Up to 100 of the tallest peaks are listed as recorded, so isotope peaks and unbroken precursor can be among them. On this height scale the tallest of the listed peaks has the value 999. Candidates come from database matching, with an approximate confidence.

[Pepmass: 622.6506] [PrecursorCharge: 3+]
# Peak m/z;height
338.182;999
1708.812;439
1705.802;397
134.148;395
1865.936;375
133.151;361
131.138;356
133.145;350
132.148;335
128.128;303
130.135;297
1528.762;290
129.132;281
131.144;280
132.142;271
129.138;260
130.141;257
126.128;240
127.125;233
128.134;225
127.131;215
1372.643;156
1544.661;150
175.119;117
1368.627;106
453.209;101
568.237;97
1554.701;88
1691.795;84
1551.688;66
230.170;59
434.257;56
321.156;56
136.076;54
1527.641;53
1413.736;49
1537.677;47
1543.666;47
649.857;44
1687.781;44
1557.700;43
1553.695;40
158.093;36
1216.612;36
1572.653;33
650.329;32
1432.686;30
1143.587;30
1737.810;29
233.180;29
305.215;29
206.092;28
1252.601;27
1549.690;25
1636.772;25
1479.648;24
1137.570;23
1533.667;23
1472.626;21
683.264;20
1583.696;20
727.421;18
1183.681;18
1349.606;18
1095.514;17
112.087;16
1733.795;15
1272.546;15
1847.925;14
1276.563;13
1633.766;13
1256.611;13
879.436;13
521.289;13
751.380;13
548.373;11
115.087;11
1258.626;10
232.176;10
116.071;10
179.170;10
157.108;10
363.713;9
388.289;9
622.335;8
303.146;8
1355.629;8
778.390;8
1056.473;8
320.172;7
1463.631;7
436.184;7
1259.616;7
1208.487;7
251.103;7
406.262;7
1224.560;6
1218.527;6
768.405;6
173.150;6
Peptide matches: {"[+304.2071]-ESETK[+304.2071]DDDYR": 0.99}
Mods: a TMTpro tag on the N-terminus and a TMTpro tag on K5 | Calculated mass: 1864.9300 Da | Bond coverage: 9 of 9 | Protein match: Protein phosphatase 1 regulatory subunit (PPP1R12A, A0A9F5JCV6) | Neutral mass: 1864.930 Da
Ion assignments:
112.087 → immonium R-NH3
126.128 → reporter ion
127.125 → reporter ion
127.131 → reporter ion
128.128 → reporter ion
128.134 → reporter ion
129.132 → reporter ion
129.138 → reporter ion
130.135 → reporter ion
130.141 → reporter ion
131.138 → reporter ion
131.144 → reporter ion
132.142 → reporter ion
132.148 → reporter ion
133.145 → reporter ion
133.151 → reporter ion
134.148 → reporter ion
136.076 → immonium Y
157.108 → y1-H2O+
158.093 → y1-NH3+
175.119 → y1+
305.215 → tag ion
320.172 → y2-H2O+
321.156 → y2-NH3+
338.182 → y2+
406.262 → a1+
434.257 → b1+
436.184 → y3-NH3+
453.209 → y3+
521.289 → b2+
568.237 → y4+
649.857 → b6++
650.329 → b3+
683.264 → y5+
751.380 → b4+
778.390 → int(K[+304.2071]DDD)
1183.681 → b5+
1216.612 → y7+
1413.736 → b7+
1432.686 → y9+
1528.762 → b8+
1865.936 → precursor+

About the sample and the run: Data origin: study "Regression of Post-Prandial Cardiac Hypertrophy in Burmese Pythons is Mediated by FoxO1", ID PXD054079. The analysed material came from Python bivittatus. Enzymatic digestion was performed using trypsin. The instrument was Q Exactive HF-X. Fragments with a clear isotope pattern were recalculated as singly charged ions.